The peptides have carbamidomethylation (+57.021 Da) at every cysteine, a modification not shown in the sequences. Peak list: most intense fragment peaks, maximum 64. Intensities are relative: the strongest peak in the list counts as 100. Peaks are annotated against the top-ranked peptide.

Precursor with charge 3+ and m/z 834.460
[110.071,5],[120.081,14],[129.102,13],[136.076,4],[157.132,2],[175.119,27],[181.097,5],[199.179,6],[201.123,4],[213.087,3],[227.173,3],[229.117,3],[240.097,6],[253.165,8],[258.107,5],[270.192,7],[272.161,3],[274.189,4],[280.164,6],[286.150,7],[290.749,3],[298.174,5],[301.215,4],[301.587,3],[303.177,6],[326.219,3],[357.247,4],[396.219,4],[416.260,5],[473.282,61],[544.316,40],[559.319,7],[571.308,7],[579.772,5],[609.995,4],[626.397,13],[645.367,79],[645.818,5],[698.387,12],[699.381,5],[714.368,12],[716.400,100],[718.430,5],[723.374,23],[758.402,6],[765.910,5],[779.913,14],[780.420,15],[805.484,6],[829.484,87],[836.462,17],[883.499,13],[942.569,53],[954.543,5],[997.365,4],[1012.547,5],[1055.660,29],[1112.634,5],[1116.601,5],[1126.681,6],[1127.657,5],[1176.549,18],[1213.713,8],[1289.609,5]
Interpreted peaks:
716.400 → y7
829.484 → y8
645.367 → y6
473.282 → y4
942.569 → y9
544.316 → y5
1055.660 → y10
175.119 → y1
723.374 → b12^2
836.462 → b14^2
780.420 → b13^2 M+1
120.081 → F immonium
779.913 → b13^2
626.397 → b5
883.499 → b7
698.387 → y7-H2O
714.368 → b12-H2O^2
1213.713 → y12
253.165 → b2-NH3
270.192 → b2
286.150 → y2-NH3
199.179 → int II-CO
1126.681 → y11
240.097 → int EQ-H2O
303.177 → y2
258.107 → int EQ
416.260 → y3
699.381 → y7-NH3
201.123 → int LD-CO
227.173 → int II
229.117 → int LD
272.161 → int SAI
Call: LRKLDEQQEFSAIILATAGLQR picked at isotope +1 (90%)
Calculated monoisotopic mass: 2499.3809 Da | Share of listed intensity explained: 80% | Backbone bonds with an ion: 15 of 21 | Protein: Porphobilinogen deaminase (HMBS, P08397) | Observed mass: 2500.358 Da (M+1 peak)

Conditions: This sample is of Homo sapiens origin. The protease used was trypsin. MS/MS fragmentation: HCD.